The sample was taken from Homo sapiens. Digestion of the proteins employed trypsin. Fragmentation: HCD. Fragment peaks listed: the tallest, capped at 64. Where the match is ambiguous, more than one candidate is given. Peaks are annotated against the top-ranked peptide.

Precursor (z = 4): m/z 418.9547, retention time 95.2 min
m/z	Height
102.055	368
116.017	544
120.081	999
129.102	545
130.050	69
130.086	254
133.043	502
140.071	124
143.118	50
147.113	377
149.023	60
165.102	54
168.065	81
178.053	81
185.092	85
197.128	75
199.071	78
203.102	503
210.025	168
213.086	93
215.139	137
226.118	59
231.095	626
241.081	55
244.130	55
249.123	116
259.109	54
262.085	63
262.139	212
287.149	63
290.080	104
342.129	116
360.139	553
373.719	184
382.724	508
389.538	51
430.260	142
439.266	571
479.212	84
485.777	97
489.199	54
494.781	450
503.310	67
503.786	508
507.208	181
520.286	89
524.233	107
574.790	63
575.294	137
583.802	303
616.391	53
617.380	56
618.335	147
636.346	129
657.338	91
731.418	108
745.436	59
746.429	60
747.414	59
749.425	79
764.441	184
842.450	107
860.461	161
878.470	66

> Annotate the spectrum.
[(120.081, "imm(F)"), (231.095, "b2"), (439.266, "y7^2"), (360.139, "b3"), (129.102, "y1-18"), (382.724, "y6^2"), (503.786, "y8^2"), (203.102, "a2"), (133.043, "imm(C(cam))"), (494.781, "y8-18^2"), (147.113, "y1"), (102.055, "imm(E)"), (583.802, "y9^2"), (130.086, "y1-17"), (262.139, "y2"), (373.719, "y6-18^2"), (764.441, "y6"), (507.208, "b4"), (430.260, "y7-18^2"), (575.294, "y9-17^2"), (342.129, "b3-18"), (290.080, "internal C(+57.02)E"), (213.086, "b2-18"), (657.338, "y10^2"), (479.212, "a4"), (503.310, "internal FRAK"), (262.085, "internal C(+57.02)E-28"), (746.429, "y6-18"), (747.414, "y6-17"), (244.130, "y2-18"), (489.199, "b4-18"), (389.538, "y9^3")]

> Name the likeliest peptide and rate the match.
TEEFC(+57.02)EIFRAKDK
Conf.: almost certain, 99%

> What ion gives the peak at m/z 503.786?
m/z 503.786: y8^2, the last 8 residues (EIFRAKDK), charge 2+.

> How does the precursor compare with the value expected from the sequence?
Against the calculated m/z of 418.9554, the error is -1.8 ppm.

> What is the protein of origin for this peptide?
CaM kinase-like vesicle-associated protein (CAMKV, Q8NCB2), residues 32 to 44.

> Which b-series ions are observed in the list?
b2, b3 and b4.